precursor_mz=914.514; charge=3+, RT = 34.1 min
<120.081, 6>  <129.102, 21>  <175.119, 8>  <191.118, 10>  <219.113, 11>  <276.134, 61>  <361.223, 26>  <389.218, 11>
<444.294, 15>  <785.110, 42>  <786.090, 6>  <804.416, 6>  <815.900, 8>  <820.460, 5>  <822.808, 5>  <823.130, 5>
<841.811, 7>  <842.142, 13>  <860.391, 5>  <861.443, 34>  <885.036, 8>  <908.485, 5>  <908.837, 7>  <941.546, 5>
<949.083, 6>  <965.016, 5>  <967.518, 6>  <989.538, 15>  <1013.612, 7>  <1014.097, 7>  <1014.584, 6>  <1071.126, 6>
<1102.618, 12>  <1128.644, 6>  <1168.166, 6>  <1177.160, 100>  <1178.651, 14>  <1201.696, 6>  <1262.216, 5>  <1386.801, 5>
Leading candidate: AFGLPDDEKGVLIGKVLKGSSADGVLR
Confidence in the match: 99%
Modifications: none | Molecular formula: C122H205N33O38 | Calculated mass: 2740.5123 Da | Bond coverage: 16 of 26 | Species: Akkermansia muciniphila
Assigned peaks:
ion	m/z
Imm-F	120.08
y1	175.12
a2	191.12
b2	219.11
b3	276.13
a4	361.22
b4	389.22
y4	444.29
y8	804.42
b16^2+	820.46
y24^3+	822.81
y25^3+	841.81
y25^3+ M+1	842.14
y9	861.44
y18^2+	885.04
parent-NH3^3+	908.84
y19^2+	949.08
y10	989.54
y20^2+	1013.61
y21^2+	1071.13
y11	1102.62
y22^2+	1128.64
y23-H2O^2+	1168.17
y23^2+	1177.16
y12	1201.70
y25^2+	1262.22
y14	1386.80

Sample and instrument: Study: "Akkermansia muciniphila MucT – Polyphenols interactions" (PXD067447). Taxonomy: Akkermansia muciniphila ATCC BAA-835. Sample conditions: strain: MucT (ATCC BAA-835); material: cells; medium: basal medium; treatment: vehicle control; time: 21 h. The enzyme used for digestion was trypsin. Peptides were fragmented with HCD and the spectra were recorded on Orbitrap Exploris 480.